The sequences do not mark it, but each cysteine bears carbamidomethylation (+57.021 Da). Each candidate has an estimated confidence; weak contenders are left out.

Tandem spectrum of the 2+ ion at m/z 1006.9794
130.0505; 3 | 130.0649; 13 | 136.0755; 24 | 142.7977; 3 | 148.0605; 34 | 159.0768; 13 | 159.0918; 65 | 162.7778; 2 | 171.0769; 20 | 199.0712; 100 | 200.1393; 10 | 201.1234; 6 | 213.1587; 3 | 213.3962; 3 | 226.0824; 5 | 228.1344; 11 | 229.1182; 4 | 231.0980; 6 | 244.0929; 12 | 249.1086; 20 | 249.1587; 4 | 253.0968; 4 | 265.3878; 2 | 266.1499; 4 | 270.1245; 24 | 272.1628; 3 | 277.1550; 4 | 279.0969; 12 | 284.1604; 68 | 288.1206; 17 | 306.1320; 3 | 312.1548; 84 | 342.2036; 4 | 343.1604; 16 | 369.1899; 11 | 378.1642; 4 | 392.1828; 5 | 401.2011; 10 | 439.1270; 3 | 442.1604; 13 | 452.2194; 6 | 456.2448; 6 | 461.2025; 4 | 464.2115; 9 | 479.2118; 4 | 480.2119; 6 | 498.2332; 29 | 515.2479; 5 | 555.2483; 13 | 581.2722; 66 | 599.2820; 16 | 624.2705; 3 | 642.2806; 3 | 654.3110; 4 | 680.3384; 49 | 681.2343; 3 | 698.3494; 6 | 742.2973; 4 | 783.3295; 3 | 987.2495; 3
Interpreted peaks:
130.05,y1-H2O
136.08,immonium Y
148.06,y1
159.08,internal-GT
159.09,immonium W
171.08,a2
199.07,b2
200.14,internal-NL-CO
201.12,internal-TV
213.16,internal-IV
226.08,internal-EN-H2O
228.13,internal-NL
229.12,internal-VE
231.10,y2-H2O
244.09,internal-EN
249.11,y2
249.16,internal-YI-CO
272.16,internal-LGT
277.16,internal-YI
279.10,internal-YD
284.16,a3
288.12,y3-H2O
306.13,y3
312.15,b3
342.20,internal-IVE
343.16,internal-VEN
378.16,internal-VYD
392.18,internal-DYI
401.20,y4-H2O
442.16,internal-YDY
456.24,internal-IVEN
479.21,internal-TVYD
498.23,b4
515.25,y5-H2O
555.25,internal-YDYI
581.27,b5-H2O
599.28,b5
680.34,b6-H2O
698.35,b6
Sequence: [Delta:H(2)C(2)]-DGIWTVYDYIVENLGTE, probable, 90%
PTMs: an acetaldehyde adduct on the N-terminus
Calculated monoisotopic mass: 2011.9415 Da
Matched intensity: 87%
Cleavages seen: 8 of 16
Measured neutral mass: 2011.944 Da

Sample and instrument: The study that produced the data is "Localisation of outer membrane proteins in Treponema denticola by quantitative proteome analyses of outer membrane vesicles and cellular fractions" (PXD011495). The sample derives from Treponema denticola ATCC 35405. Experimental condition: strain: ATCC 35405. Proteins were cut into peptides with trypsin. Data were collected on Q Exactive.